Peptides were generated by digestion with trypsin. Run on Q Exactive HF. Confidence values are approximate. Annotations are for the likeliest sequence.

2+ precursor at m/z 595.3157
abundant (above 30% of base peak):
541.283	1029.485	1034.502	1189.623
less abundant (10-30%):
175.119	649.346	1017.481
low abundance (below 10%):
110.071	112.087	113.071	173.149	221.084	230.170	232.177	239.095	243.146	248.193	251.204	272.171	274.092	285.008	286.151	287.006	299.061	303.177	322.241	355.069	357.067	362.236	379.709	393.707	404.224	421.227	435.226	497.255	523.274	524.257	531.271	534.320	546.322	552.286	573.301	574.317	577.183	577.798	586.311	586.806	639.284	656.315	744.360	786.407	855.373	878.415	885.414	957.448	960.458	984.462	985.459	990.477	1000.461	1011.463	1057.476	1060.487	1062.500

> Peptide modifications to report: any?
Yes, the peptide bears a TMTpro tag on the N-terminus.

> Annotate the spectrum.
1189.623 → prec
541.283 → y4
649.346 → b4
175.119 → y1
110.071 → H immonium
586.806 → prec-NH3++
112.087 → R-NH3 immonium
435.226 → b6-H2O++
524.257 → y4-NH3
786.407 → b5
393.707 → b5++
286.151 → y2-NH3
523.274 → y4-H2O
303.177 → y2
586.311 → prec-H2O++
404.224 → y3
362.236 → b1
656.315 → y5
534.320 → b3
639.284 → y5-NH3

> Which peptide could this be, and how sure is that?
[+304.2071]-GATDHTQR, 0.99

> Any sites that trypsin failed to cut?
Missed sites: 0.

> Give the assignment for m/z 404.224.
The identity of the m/z 404.224 peak is y3: the last 3 residues (TQR), charge 1+.

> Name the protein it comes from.
Cytoplasmic dynein 1 heavy chain 1 (Dync1h1, P38650), residues 3846 to 3853; the same sequence is also encoded elsewhere (other genes: 1).